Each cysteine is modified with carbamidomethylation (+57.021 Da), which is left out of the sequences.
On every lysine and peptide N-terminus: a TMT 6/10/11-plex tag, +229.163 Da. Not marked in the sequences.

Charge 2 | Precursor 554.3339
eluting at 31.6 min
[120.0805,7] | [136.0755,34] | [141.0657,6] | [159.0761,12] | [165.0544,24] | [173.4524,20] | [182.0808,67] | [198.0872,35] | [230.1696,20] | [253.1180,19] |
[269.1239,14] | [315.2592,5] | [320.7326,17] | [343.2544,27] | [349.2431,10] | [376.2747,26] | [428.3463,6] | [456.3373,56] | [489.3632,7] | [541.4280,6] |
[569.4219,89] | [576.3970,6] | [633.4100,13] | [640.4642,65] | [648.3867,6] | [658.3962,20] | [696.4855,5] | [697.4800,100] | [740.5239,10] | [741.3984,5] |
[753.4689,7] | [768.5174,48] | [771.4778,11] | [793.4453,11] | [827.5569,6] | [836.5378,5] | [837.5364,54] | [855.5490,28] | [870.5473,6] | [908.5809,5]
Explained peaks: 182.0808 y1 +Y, 253.1180 y2 +A, 343.2544 b1 +L, 456.3373 b2 +I, 569.4219 b3 +I, 640.4642 b4 +A, 697.4800 b5 +G, 768.5174 b6 +A, 855.5490 b7 +S, 837.5364 b7-H2O, 908.5809 b8-H2O, 315.2592 a1, 428.3463 a2, 541.4280 a3, 740.5239 a6, 827.5569 a7, 141.0657 int. AS-H2O, 159.0761 int. AS, 136.0755 immonium Y, 230.1696 tag ion
Candidate: LIIAGASAY (99%)
Modifications: only the fixed ones; Calculated monoisotopic mass: 1106.6539 Da; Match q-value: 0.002; Residues whose order the peaks leave open: none

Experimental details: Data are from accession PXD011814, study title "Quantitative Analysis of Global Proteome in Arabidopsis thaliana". The analysed material came from Arabidopsis thaliana. Recorded for this sample: material: seedling. Digestion protease: trypsin. These are HCD spectra acquired on Q Exactive.